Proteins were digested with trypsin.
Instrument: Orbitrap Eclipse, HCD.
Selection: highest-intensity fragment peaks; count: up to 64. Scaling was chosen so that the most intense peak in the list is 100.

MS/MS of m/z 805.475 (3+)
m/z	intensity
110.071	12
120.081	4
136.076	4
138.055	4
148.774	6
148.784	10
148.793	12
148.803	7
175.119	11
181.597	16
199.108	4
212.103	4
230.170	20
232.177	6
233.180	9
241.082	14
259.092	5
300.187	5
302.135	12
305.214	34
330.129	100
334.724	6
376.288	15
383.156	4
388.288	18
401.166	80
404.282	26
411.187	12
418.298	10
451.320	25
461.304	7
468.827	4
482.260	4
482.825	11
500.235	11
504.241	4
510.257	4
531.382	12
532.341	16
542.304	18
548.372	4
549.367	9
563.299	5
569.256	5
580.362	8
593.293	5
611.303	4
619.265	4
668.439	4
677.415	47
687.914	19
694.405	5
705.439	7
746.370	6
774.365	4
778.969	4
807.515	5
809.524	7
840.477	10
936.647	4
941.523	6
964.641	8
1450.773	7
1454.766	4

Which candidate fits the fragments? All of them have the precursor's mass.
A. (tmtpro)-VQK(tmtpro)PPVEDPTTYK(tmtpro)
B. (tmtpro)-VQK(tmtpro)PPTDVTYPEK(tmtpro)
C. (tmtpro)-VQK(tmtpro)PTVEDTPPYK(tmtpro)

Candidate B. The number of matched b and y ions is 6 for A, 11 for B and 6 for C.

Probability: 99%
Fragment annotation: 451.320 y1 | 580.362 y2 | 677.415 y3 | 840.477 y4 | 941.523 y5 | 1450.773 y10 | 404.282 b1 | 532.341 b2 | 964.641 b3 | 482.825 b3 2+ | 687.914 b7 2+ | 778.969 b9-H2O 2+ | 376.288 a1 | 936.647 a3 | 411.187 internal PPTD | 510.257 internal PPTDV | 611.303 internal PPTDVT | 136.076 Y immonium | 305.214 cleaved tag